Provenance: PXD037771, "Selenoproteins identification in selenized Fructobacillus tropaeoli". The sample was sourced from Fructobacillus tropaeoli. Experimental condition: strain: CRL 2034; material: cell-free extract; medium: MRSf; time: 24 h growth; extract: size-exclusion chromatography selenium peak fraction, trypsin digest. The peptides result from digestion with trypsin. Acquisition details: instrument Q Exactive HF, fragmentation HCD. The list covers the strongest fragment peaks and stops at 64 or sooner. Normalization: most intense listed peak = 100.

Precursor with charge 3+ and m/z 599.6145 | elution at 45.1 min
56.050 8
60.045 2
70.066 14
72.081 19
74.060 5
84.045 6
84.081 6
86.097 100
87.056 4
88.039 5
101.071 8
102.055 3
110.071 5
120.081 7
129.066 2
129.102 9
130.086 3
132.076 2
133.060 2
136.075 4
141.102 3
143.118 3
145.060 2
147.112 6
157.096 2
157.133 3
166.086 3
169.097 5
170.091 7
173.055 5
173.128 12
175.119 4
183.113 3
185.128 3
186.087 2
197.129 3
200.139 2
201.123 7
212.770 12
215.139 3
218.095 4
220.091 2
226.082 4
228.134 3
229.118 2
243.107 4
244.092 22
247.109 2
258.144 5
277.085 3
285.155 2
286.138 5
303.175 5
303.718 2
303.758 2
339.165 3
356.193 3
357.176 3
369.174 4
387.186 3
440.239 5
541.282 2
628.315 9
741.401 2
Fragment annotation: 175.12 is y1 +R, 303.18 is y3 +GA, 440.24 is y4 +H, 541.28 is y5 +T, 628.32 is y6 +S, 741.40 is y7 +I, 173.06 is b2 +DG, 286.14 is b3 +L, 387.19 is b4 +T, 369.17 is b4-18, 88.04 is a1, 145.06 is a2, 258.14 is a3, 101.07 is GA-28 internal, 129.07 is GA internal, 173.13 is TV-28 internal, 183.11 is TV-18 internal, 197.13 is LT-18 internal, 201.12 is TV internal, 215.14 is LT internal, 247.11 is VM[+15.9949] internal, 277.09 is M[+15.9949]E internal, 60.05 is imm(S), 72.08 is imm(V), 74.06 is imm(T), 84.05 is imm(E-18), 86.10 is imm(L/I), 102.06 is imm(E), 110.07 is imm(H), 120.08 is imm(F)
First choice: DGLTVM[+15.9949]EM[+15.9949]FISTHGAR
Chance of being right: 99%
PTMs: oxidation on M6 and oxidation on M8 | Formula: C75H121N21O26S2 | Calculated monoisotopic mass: 1795.8233 Da | Mass error: -0.9 ppm | Matched intensity: 61% | From protein: DNA-directed RNA polymerase subunit beta' (rpoC, A0A3F3H2A3) | Order not shown by the fragments: D1-G2, V5-F9, G14-A15